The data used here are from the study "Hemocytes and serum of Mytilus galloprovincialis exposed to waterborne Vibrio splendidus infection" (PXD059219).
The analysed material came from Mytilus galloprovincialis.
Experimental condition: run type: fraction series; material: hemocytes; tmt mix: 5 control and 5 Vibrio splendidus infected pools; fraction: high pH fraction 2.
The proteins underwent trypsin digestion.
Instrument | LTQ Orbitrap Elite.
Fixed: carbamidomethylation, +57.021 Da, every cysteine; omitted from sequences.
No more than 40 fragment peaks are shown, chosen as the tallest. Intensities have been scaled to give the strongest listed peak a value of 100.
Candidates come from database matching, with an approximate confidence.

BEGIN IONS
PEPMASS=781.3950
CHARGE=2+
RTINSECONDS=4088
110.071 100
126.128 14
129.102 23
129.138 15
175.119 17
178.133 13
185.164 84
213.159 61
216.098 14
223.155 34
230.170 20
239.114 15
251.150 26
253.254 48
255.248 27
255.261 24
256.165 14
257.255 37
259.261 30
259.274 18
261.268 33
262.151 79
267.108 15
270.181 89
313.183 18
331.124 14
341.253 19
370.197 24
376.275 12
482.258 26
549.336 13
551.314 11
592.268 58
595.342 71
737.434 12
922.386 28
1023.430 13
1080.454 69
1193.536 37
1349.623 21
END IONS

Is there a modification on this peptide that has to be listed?
No, none to report.

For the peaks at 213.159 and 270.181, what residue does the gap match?
It works out to 57.022, which fits glycine (G) (residue mass 57.021).

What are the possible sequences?
LVGVIGTSQDSQDSR [high]

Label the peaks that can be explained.
270.181 = b3+ | 185.164 = a2+ | 262.151 = y2+ | 1080.454 = y10+ | 213.159 = b2+ | 592.268 = y5+ | 1193.536 = y11+ | 922.386 = y8+ | 1349.623 = y13+ | 175.119 = y1+ | 256.165 = VGV internal | 216.098 = SQ internal | 331.124 = SQD internal | 1023.430 = y9+

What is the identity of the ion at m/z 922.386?
The signal at m/z 922.386 is annotated y8+: the last 8 residues (SQDSQDSR), charge 1+.

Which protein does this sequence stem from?
Syntaxin-7 (MGAL_10B058403, A0A8B6EA65), residues 53 to 67.

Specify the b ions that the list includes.
b2 and b3.